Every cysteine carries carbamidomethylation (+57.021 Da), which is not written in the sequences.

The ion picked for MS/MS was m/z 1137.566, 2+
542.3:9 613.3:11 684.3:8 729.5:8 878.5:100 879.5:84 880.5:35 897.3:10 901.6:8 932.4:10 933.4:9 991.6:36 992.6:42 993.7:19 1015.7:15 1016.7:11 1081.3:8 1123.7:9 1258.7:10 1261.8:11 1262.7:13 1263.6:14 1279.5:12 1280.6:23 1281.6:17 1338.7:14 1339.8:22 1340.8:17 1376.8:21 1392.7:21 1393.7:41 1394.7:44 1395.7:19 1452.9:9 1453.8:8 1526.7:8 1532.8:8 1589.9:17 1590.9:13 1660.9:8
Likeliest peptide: (carb)-AEEGIAAGGVM(ox)DVNTALQEVLK
Conf.: 0.35
Alternative assignments: other (prob. 0.65)
Fragment ions: 729.5 is y_6, 901.6 is y_8, 1015.7 is y_9, 1016.7 is y_9 isotope, 1376.8 is y_12, 1532.8 is y_14, 1589.9 is y_15, 1590.9 is y_15 isotope, 1660.9 is y_16

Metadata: Species in the dataset: Homo sapiens and Mus musculus. Digest: trypsin. Fragment m/z values are accurate only to about 0.5.